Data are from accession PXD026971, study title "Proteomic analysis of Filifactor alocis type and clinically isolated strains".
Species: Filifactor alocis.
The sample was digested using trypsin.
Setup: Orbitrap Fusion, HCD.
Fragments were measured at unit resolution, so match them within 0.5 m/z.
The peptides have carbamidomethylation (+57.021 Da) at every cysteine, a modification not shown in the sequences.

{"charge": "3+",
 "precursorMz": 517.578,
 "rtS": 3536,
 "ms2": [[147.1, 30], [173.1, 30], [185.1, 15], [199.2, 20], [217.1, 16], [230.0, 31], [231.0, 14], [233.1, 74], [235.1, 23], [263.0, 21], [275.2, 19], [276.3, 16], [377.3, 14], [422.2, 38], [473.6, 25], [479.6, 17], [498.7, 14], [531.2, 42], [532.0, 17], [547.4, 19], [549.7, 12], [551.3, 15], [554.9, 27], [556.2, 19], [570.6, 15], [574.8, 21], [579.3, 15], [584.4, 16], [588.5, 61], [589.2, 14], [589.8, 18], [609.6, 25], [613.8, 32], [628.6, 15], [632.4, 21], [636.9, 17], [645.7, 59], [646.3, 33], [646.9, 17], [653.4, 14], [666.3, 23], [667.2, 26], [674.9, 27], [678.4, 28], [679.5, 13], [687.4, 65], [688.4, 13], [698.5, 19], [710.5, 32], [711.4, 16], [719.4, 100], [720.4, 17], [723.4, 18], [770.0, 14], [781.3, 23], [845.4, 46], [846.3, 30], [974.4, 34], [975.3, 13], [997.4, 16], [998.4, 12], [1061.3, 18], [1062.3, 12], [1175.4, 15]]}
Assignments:
y1 +K: 147.1
y2 +K: 275.2
y3 +F: 422.2
y4 +E: 551.3
y5 +M[Oxidation]: 698.5
y6 +F: 845.4
y7 +E: 974.4
y8 +S: 1061.3
y8++: 531.2
y9 +N: 1175.4
y9++: 588.5
y10++ +D: 645.7
y11++ +F: 719.4
b9-H2O++: 556.2
a2: 233.1
y6 iso1: 846.3
y7 iso1: 975.3
y8 iso1: 1062.3
Peptide matches:
  IFDNSEFM[Oxidation]EFKK, confident, 99%
Modifications: oxidation on M8 | Share of listed intensity explained: 40% | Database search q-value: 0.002 | From protein: Glutaconyl-CoA decarboxylase subunit alpha (gcdA, D6GTN3) | Neutral mass: 1549.712 Da | Residues whose order the peaks leave open: none